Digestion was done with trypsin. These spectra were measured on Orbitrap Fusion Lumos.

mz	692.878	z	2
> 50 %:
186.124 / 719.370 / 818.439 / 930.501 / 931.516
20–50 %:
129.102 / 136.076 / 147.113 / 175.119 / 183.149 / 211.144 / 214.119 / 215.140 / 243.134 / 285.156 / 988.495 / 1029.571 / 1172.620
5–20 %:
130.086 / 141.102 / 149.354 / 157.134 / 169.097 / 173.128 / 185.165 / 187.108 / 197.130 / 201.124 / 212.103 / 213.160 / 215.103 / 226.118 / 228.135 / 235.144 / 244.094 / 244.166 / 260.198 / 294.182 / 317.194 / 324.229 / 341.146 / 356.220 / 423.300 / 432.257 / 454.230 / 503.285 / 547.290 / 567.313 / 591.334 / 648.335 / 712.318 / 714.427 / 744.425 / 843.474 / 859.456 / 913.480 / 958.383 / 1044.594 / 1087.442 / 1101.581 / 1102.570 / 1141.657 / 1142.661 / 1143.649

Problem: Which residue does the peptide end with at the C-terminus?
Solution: The residue is arginine (R).

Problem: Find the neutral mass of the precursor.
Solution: With 1.00728 as the proton mass, (m/z − 1.00728) × 2 = 1383.741 Da.

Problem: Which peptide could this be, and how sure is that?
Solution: GN(deam)APILVATDVASR (confidence 98%)

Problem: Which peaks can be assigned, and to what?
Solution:
| m/z | ion |
|---|---|
| 931.52 | y_9 |
| 719.37 | y_7 |
| 818.44 | y_8 |
| 175.12 | y_1 |
| 324.23 | internal PIL |
| 432.26 | y_4 |
| 648.34 | y_6 |
| 1044.59 | y_10 |
| 1142.66 | y_11 13C |
| 1141.66 | y_11 |
| 341.15 | b_4 |
| 244.09 | b_3 |
| 454.23 | b_5 |
| 547.29 | y_5 |
| 567.31 | b_6 |
| 423.30 | internal PILV |

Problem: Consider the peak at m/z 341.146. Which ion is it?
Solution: The m/z 341.146 peak is b_4, meaning the first 4 residues (GNAP), charge 1+.